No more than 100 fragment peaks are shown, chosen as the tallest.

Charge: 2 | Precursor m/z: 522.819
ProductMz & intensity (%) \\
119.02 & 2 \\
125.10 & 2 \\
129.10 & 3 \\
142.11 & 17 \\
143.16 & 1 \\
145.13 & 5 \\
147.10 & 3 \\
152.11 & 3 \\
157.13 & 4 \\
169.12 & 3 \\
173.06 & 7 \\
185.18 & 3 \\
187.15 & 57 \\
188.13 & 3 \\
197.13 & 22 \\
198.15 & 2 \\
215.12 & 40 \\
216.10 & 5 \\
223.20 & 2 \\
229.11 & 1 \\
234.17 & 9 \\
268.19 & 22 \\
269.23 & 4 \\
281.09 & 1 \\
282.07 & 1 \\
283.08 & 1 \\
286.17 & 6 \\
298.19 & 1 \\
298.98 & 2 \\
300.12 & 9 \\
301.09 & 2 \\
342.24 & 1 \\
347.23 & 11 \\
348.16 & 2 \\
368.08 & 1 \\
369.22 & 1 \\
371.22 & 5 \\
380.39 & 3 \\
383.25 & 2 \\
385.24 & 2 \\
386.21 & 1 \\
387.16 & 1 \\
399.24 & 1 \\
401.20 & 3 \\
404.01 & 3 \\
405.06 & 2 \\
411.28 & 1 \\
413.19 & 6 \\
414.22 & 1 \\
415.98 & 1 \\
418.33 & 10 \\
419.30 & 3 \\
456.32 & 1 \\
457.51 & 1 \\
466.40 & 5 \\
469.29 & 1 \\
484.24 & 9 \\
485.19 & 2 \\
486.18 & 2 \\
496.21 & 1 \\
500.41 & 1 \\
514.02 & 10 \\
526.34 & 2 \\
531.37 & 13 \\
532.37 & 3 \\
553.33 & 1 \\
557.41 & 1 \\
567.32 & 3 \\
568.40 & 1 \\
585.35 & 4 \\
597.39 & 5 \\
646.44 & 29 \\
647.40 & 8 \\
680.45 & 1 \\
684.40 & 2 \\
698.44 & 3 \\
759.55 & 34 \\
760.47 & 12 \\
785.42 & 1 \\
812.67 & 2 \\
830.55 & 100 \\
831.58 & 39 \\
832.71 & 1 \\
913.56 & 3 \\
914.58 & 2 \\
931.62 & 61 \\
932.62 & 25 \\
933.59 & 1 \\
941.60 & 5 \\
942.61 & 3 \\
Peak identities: {"y1+ +K": 147.10, "y2+ +S": 234.17, "y3+ +L": 347.23, "y4+ +A": 418.33, "y5+ +L": 531.37, "y6+ +D": 646.44, "y7+ +L": 759.55, "y7++": 380.39, "y8+ +A": 830.55, "y9+ +T": 931.62, "y9++": 466.40, "b2+ +IT": 215.12, "b3+ +A": 286.17, "b7+": 698.44, "y1-H2O+": 129.10, "y4-NH3+": 401.20, "y9-H2O+": 913.56, "b2-H2O+": 197.13, "b3-H2O+": 268.19, "a2+": 187.15, "p-H2O++": 514.02, "y4+ iso1": 419.30, "y5+ iso1": 532.37, "y6+ iso1": 647.40, "y7+ iso1": 760.47, "y8+ iso1": 831.58, "y9+ iso1": 932.62}
Ranked matches:
* ITALDLALSK (high)
Modified residues: none; Matched intensity: 76%; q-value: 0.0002; Organism: Ruminiclostridium cellulolyticum; Stretches of unproven order: none

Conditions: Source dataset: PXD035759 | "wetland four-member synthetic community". Experimental condition: organism: Ruminiclostridium cellulolyticum + Desulfovibrio vulgaris + Methanospirillum hungatei + Methanosaeta concilii; strain: H10 + Hildenborough + JF-1 + GP6; material: cells (quad-culture cell pellet); medium: modified VM medium with 10 g/L cellulose. Proteolysis was carried out with trypsin. Acquired on LTQ Orbitrap Elite with HCD. Fragment m/z values are accurate only to about 0.5.